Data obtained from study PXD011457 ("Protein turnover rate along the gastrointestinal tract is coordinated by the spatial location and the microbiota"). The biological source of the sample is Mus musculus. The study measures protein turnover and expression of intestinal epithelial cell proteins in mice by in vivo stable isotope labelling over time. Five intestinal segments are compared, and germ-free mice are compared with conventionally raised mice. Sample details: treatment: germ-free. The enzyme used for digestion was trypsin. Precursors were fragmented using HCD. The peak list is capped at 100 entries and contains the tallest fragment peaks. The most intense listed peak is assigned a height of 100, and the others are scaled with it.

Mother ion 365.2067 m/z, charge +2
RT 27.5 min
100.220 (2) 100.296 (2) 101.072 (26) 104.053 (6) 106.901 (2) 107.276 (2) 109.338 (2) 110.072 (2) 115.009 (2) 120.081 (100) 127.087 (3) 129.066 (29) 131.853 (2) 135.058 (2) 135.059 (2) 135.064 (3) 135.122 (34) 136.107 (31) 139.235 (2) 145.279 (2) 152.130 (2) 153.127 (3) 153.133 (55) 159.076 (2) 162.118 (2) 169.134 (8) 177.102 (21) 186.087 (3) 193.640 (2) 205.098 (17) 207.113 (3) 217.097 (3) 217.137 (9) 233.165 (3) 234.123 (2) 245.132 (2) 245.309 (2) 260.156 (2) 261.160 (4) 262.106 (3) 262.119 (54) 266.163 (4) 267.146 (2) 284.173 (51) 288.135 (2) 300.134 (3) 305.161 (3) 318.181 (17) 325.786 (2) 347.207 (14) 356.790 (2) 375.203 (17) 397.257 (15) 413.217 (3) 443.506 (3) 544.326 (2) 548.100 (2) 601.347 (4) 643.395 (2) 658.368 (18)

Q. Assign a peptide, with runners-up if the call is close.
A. AGGFLMK(+6)
Confidence: near certain

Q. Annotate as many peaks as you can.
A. 120.081 is immonium F, 153.133 is y1, 262.119 is int. GGF, 284.173 is y2, 135.122 is y1-H2O, 136.107 is y1-NH3, 129.066 is b2, 101.072 is a2, 177.102 is int. GF-CO, 658.368 is y6, 318.181 is int. GFL, 375.203 is int. GGFL, 205.098 is int. GF, 397.257 is y3, 217.137 is int. LM-CO, 104.053 is immonium M, 266.163 is y2-H2O, 601.347 is y5, 261.160 is int. FL, 233.165 is int. FL-CO, 186.087 is b3, 245.132 is int. LM, 544.326 is y4, 267.146 is y2-NH3